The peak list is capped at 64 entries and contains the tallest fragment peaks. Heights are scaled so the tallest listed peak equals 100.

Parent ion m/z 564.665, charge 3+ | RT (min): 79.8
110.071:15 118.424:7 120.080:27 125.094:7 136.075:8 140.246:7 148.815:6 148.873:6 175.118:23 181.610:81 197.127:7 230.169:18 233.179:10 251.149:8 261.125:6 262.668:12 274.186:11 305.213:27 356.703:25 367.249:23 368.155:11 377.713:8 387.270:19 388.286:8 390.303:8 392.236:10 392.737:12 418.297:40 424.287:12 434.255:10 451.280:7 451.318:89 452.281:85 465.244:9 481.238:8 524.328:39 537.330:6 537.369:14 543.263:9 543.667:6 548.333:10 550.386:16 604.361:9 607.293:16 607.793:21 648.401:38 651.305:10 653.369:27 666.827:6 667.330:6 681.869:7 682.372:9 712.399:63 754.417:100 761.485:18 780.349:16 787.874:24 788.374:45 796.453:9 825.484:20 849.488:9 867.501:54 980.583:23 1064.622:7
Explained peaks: 175.12: y1 +R, 274.19: y2 +V, 387.27: y3 +L, 524.33: y4 +H, 262.67: y4^2+, 653.37: y5 +E, 754.42: y6 +T, 377.71: y6^2+, 867.50: y7 +L, 434.26: y7^2+, 980.58: y8 +I, 452.28: b1 +(+304.21)-F, 712.40: b3 +IM(+15.99), 825.48: b4 +I, 849.49: y7-H2O, 648.40: b3-CH4SO, 761.49: b4-CH4SO, 424.29: a1, 537.37: a2, 251.15: int(HL), 261.13: int(IM(+15.99)), 368.16: int(TEH), 481.24: int(LTEH), 110.07: imm. H, 120.08: imm. F, 305.21: intact tag
Leading candidate: (+304.21)-FIM(+15.99)ILTEHLVR
Assignment confidence: high
PTMs: a TMTpro tag on the N-terminus and oxidation on M3; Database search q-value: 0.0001; Precursor neutral mass: 1690.973 Da

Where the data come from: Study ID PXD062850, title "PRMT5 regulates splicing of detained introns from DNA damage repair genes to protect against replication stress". Taxonomy: Homo sapiens. The study asks why Merkel cell carcinoma cells are sensitive to PRMT5 inhibition. Cells were treated with a PRMT5 inhibitor for 4, 8 or 12 days and profiled by multiplexed TMT proteomics, alongside CRISPR screening and transcriptome analysis of detained intron splicing. Conditions of this sample: material: Merkel cell carcinoma cells. The proteins underwent trypsin digestion. MS/MS on Orbitrap Eclipse, fragmentation by HCD.